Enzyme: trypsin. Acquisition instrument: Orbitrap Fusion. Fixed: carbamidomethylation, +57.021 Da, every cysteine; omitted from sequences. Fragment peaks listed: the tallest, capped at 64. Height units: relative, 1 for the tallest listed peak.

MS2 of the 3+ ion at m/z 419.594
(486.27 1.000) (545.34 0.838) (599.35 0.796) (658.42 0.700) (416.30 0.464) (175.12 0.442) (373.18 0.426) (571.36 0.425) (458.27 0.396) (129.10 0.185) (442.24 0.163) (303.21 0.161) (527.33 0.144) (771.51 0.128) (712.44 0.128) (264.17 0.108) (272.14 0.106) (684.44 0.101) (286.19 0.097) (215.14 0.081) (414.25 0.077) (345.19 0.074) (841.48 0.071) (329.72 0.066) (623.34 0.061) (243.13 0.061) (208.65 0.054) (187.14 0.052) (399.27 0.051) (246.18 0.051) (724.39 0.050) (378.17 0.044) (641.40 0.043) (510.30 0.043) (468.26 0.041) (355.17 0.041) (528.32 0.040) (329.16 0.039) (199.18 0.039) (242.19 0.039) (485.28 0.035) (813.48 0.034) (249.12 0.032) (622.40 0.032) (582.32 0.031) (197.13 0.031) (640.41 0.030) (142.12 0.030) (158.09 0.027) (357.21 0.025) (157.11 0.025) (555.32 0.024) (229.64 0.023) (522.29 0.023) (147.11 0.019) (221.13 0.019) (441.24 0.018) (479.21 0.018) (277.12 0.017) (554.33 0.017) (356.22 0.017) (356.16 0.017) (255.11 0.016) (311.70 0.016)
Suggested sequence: LKNELLEIKR isolated at M+1
Estimated probability: 0.90
Competing matches: none found
Theoretical neutral mass: 1254.7660 Da; Matched intensity: 42%; Bonds covered: 7 of 9; Order taken from the database: L1-K2, N3-E4
Peak identities: y1-H2O = 157.11 | y1-NH3 = 158.09 | y1 = 175.12 | y3^2+ = 208.65 | EL-CO internal = 215.14 | b2 = 242.19 | EL internal = 243.13 | y4-H2O^2+ = 264.17 | y2-NH3 = 286.19 | y2 = 303.21 | y5^2+ = 329.72 | ELL internal = 356.22 | y3-NH3 = 399.27 | y3 = 416.30 | y4-H2O = 527.33 | y4 = 545.34 | y5-H2O = 640.41 | y5-NH3 = 641.40 | y5 = 658.42 | y6 = 771.51